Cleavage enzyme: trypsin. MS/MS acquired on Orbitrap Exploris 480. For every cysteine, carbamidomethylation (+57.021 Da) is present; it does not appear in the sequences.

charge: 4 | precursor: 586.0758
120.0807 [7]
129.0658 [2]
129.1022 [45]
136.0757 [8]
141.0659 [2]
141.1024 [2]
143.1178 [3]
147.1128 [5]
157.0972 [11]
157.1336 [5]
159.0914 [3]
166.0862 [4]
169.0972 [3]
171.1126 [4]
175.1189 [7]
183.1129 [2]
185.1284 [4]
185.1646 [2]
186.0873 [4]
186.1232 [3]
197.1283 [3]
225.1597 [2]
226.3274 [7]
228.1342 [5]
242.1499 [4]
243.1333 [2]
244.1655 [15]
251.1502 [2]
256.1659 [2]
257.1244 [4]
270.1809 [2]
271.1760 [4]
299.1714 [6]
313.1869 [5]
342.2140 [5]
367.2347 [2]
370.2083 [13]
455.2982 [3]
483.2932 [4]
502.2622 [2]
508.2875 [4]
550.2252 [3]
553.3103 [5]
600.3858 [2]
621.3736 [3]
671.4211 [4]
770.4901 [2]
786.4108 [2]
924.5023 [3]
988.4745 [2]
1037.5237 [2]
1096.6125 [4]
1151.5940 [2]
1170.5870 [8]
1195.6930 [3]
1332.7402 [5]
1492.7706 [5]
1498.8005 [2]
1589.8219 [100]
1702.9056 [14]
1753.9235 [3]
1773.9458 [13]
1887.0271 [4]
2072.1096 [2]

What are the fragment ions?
{"y1": 175.1189, "y5": 553.3103, "y9": 1096.6125, "y11": 1332.7402, "y12": 1492.7706, "y13": 1589.8219, "y14": 1702.9056, "y15": 1773.9458, "y16": 1887.0271, "y19": 2072.1096, "b2": 157.0972, "b3": 270.1809, "y13-18^2": 786.4108, "b8-18": 621.3736, "a2": 129.1022, "GA internal": 129.0658, "LG-28 internal": 143.1178, "AL-28 internal": 157.1336, "LG internal": 171.1126, "AL internal": 185.1284, "GGA internal": 186.0873, "LGG internal": 228.1342, "GAL internal": 242.1499, "HL internal": 251.1502, "ALA internal": 256.1659, "LGGA internal": 299.1714, "GALA internal": 313.1869}

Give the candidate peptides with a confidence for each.
GVLGGALAIPCHVHHLRPPPSR (secure, 99%)

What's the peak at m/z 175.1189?
Ion y1 is the peak at m/z 175.1189: the last residue (R), charge 1+.